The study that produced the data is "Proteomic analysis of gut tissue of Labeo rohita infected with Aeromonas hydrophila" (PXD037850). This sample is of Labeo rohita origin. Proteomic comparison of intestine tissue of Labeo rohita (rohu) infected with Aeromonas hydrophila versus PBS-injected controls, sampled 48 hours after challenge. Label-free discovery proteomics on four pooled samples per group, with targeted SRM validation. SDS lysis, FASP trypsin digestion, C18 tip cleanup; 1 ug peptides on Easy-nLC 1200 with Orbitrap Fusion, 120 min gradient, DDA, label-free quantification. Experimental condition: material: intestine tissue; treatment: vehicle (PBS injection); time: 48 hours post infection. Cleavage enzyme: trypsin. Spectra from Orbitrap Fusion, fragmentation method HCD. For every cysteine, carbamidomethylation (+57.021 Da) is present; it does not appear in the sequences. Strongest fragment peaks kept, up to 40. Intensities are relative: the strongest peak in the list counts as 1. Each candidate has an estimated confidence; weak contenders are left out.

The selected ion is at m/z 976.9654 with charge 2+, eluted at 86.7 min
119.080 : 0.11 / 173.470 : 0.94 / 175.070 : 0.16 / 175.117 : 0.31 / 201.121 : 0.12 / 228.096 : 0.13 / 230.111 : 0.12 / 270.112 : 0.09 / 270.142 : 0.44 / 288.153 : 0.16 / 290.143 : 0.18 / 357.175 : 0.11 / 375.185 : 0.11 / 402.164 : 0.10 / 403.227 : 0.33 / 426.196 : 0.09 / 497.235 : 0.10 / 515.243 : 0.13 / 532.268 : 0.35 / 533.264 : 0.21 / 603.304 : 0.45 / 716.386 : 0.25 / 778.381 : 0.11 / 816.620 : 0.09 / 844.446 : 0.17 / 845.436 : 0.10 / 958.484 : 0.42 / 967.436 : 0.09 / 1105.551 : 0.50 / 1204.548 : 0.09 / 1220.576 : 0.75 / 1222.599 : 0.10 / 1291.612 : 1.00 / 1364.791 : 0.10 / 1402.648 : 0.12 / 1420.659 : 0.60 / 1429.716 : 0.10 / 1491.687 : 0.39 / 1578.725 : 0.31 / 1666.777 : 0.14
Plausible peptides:
  SSLSSAEADFNQLAELDR, probability 99%
Mods: none; Precursor mass error: +2.0 ppm; Bond coverage: 16 of 17; Stretches of unproven order: none
Fragment ions:
| m/z | ion |
|---|---|
| 175.070 | b2 |
| 175.117 | y1 |
| 201.121 | int SL |
| 270.142 | b3-H2O |
| 288.153 | b3 |
| 290.143 | y2 |
| 357.175 | b4-H2O |
| 375.185 | b4 |
| 403.227 | y3 |
| 515.243 | b6-H2O |
| 532.268 | y4 |
| 603.304 | y5 |
| 716.386 | y6 |
| 844.446 | y7 |
| 958.484 | y8 |
| 1105.551 | y9 |
| 1220.576 | y10 |
| 1291.612 | y11 |
| 1402.648 | y12-H2O |
| 1420.659 | y12 |
| 1491.687 | y13 |
| 1578.725 | y14 |